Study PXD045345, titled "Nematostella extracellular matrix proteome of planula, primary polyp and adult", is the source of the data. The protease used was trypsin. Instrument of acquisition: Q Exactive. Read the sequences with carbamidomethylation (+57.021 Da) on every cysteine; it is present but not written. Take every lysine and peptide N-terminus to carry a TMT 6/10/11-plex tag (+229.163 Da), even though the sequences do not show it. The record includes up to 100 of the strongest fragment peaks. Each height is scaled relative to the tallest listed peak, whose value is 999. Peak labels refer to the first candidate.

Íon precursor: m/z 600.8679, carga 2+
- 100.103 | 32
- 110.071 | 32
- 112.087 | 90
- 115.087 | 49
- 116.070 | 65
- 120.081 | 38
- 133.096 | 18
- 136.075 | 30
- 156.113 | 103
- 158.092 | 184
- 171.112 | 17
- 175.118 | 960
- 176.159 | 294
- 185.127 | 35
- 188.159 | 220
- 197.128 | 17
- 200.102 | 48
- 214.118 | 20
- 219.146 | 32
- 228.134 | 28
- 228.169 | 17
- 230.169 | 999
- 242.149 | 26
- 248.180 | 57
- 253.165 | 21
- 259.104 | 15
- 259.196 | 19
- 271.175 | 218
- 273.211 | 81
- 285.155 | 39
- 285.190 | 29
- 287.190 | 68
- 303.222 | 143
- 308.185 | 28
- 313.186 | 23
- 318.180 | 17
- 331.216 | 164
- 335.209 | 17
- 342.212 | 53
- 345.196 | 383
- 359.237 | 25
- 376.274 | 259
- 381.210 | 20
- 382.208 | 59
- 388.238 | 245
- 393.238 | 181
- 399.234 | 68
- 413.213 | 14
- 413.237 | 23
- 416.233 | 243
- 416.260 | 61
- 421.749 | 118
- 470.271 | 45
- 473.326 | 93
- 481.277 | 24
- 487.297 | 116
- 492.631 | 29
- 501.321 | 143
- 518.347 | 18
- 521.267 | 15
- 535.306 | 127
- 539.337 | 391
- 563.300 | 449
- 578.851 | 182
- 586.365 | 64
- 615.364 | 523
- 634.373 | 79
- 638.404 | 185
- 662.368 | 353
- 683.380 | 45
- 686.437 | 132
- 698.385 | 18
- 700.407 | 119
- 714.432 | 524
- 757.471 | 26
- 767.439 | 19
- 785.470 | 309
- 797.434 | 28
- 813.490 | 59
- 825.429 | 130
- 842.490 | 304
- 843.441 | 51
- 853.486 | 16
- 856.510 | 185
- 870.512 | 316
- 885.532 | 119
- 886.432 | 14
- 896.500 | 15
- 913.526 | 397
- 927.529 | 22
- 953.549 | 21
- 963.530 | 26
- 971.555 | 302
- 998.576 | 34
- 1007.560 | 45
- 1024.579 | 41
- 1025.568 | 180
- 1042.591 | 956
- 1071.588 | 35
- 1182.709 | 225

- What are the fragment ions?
  112.09 = imm(R-17) | 158.09 = y1-17 | 175.12 = y1 | 200.10 = int. AGA | 228.13 = int. VAG | 230.17 = whole tag | 242.15 = int. GAL | 271.18 = y2-17 | 285.16 = int. GLN | 303.22 = a1 | 313.19 = int. AGAL | 331.22 = b1 | 342.21 = y3-17 | 359.24 = y3 | 388.24 = b2 | 399.23 = y4-17 | 416.26 = y4 | 470.27 = y5-17 | 473.33 = a3 | 487.30 = y5 | 501.32 = b3 | 586.37 = y6 | 615.36 = b4 | 683.38 = y7-17 | 686.44 = a5 | 700.41 = y7 | 714.43 = b5 | 757.47 = a6 | 785.47 = b6 | 813.49 = y8 | 842.49 = b7 | 853.49 = y9-17 | 870.51 = y9 | 885.53 = a8 | 896.50 = b8-17 | 913.53 = b8

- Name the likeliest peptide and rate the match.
  TGLNVAGALR
Estimated confidence: 0.99